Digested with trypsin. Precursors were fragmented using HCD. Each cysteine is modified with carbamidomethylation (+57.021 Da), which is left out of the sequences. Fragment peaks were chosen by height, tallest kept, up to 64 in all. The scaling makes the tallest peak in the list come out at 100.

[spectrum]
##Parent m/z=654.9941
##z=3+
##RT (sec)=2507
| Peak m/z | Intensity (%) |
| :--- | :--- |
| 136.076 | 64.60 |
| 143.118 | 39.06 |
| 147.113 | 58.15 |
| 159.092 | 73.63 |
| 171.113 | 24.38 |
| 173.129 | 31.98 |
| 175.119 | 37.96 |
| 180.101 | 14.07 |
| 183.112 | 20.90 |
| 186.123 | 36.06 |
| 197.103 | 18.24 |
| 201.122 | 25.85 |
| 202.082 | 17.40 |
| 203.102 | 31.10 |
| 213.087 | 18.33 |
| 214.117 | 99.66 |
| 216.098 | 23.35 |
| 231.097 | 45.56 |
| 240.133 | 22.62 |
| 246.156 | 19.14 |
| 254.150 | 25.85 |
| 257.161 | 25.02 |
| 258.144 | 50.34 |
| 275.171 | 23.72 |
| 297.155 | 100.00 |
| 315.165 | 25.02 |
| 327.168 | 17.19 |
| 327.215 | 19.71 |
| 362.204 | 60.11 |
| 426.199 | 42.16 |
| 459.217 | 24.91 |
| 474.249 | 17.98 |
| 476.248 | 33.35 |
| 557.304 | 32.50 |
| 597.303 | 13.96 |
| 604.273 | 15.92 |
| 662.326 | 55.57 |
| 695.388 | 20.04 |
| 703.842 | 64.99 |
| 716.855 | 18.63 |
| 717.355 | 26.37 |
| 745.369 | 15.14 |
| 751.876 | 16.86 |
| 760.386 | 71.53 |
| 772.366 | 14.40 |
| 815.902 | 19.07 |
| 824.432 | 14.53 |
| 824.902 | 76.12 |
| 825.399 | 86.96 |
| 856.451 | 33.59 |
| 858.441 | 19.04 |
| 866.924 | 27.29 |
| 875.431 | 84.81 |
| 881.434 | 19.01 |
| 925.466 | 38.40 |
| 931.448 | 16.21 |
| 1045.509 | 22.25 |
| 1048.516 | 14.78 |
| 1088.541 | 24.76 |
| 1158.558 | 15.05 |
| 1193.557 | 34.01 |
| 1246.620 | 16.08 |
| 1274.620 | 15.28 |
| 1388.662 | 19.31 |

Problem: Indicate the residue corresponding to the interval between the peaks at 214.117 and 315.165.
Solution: Gap: 101.048 | Match: threonine (T) | Residue mass: 101.048

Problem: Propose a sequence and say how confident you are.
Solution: [Carbamyl]-AVTELGRPAAEYWNSQK
P(correct): 99%

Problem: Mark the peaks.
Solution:
- b3-18, 297.155
- b2, 214.117
- y6, 825.399
- y15(2+), 875.431
- y14(2+), 824.902
- immonium W, 159.092
- y13(2+), 760.386
- y12(2+), 703.842
- immonium Y, 136.076
- y3, 362.204
- y1, 147.113
- y5, 662.326
- y2-17, 258.144
- int TE, 231.097
- b4-18, 426.199
- int LG-28, 143.118
- a2, 186.123
- y10, 1193.557
- y4, 476.248
- int VT-28, 173.129
- int TE-28, 203.102
- y15-17(2+), 866.924
- int VT, 201.122
- y2-18, 257.161
- b3, 315.165
- y4-17, 459.217
- int LG, 171.113
- y2, 275.171
- int SQ, 216.098
- int PAA, 240.133
- int VT-18, 183.112
- int LGR, 327.215
- y12-18, 1388.662
- y14-18(2+), 815.902
- int TE-18, 213.087
- int NS, 202.082
- y13-17(2+), 751.876

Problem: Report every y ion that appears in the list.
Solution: y1, y2, y3, y4, y5, y6, y10, y12, y13, y14 and y15.

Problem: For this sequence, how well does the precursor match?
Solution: Theory gives m/z 654.9938; the error is then +0.5 ppm.

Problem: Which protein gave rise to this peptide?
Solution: HLA class II histocompatibility antigen, DP beta 1 chain (HLA-DPB1, P04440), residues 76 to 92.

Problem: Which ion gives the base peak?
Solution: You are looking at b3-18 at m/z 297.155, which corresponds to the first 3 residues (AVT), charge 1+ after loss of water.